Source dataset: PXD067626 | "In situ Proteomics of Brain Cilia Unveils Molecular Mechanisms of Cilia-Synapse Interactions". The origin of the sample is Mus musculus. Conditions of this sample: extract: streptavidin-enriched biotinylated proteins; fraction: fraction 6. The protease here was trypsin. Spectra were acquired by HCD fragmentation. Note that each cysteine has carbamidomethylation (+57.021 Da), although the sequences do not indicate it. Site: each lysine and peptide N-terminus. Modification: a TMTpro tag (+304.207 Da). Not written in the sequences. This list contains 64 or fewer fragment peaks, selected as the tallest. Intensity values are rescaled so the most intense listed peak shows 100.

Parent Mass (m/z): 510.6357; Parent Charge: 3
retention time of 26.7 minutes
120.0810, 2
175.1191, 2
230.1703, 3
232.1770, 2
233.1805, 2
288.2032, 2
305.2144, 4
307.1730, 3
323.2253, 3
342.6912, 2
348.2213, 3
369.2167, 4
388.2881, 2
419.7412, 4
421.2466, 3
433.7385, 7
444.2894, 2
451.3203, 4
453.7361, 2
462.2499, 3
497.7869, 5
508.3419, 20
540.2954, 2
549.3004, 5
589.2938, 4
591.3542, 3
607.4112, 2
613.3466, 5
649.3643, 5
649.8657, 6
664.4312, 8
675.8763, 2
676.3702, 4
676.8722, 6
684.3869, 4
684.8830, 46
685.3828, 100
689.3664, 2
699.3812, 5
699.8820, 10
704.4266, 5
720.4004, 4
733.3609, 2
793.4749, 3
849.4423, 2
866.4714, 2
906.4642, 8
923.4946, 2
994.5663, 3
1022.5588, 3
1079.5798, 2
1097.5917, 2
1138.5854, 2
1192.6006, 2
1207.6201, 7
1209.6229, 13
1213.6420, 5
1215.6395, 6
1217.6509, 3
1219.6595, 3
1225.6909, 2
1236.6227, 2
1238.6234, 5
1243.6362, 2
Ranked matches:
1. RFEEGVGK | firm, 99%
Modifications: only the fixed ones
Calculated monoisotopic mass: 1528.8859 Da
Precursor mass error: -0.4 ppm
Intensity explained: 22%
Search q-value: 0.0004
Protein's organism: Mus musculus
Residues the ladder does not order: R1-E3
Explained peaks:
| m/z | ion |
|---|---|
| 120.08 | Imm-F |
| 305.21 | intact tag |
| 369.22 | b3++ |
| 433.74 | b4++ |
| 451.32 | y1+ |
| 453.74 | b5-NH3++ |
| 462.25 | b5++ |
| 508.34 | y2+ |
| 540.30 | b7++ |
| 591.35 | b2-NH3+ |
| 607.41 | y3+ |
| 664.43 | y4+ |
| 720.40 | b3-NH3+ |
| 793.47 | y5+ |
| 849.44 | b4-NH3+ |
| 866.47 | b4+ |
| 906.46 | b5-NH3+ |
| 923.49 | b5+ |
| 994.57 | a6+ |
| 1022.56 | b6+ |
| 1079.58 | b7+ |